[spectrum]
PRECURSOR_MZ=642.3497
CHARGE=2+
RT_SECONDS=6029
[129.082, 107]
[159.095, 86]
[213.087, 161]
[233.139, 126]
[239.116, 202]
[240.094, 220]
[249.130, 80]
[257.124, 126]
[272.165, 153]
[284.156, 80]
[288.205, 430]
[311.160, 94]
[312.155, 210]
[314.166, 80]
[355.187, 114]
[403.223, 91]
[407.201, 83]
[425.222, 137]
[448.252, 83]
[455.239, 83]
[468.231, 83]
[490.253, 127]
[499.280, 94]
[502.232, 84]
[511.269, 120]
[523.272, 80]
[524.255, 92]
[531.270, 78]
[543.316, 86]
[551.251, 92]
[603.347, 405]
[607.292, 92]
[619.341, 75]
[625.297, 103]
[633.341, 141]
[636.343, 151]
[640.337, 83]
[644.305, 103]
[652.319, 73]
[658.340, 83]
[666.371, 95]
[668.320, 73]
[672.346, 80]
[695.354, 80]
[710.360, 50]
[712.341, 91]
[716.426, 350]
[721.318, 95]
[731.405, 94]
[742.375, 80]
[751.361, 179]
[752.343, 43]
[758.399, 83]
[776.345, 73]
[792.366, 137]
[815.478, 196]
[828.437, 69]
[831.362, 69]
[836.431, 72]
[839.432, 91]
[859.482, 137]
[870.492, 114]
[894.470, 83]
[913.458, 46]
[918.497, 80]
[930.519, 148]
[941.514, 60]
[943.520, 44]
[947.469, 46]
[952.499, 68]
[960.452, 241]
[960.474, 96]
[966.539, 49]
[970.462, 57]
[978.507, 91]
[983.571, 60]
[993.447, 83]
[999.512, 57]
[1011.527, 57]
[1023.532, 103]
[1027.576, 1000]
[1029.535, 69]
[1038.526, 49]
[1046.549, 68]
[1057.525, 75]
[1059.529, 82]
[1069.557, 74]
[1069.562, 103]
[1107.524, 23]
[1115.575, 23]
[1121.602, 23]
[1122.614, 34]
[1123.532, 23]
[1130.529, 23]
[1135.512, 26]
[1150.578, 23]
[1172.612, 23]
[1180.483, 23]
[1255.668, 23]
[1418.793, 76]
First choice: QQPDVIISDIR - confident
PTMs: none
Formula: C55H94N16O19
Error: -2.5 ppm
Cleavages seen: 7 of 10
Residues the ladder does not order: D4-V5, I10-R11
Annotated peaks: y_2 = 288.205, y_3 = 403.223, y_4 = 490.253, y_5 = 603.347, y_6 = 716.426, y_8 = 930.519, y_9 = 1027.576, b_2 = 257.124, b_2-H2O = 239.116, b_2-NH3 = 240.094, b_5-NH3 = 551.251, b_9-H2O = 978.507, p-H2O^2+ = 633.341, int PDV = 312.155

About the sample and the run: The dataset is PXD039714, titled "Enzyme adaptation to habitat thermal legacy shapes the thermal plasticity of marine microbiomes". Conditions of this sample: organism: marine sediment microbial community; material: marine sediment proteome. Enzymatic digestion was performed using trypsin. MS/MS acquired on TripleTOF 5600.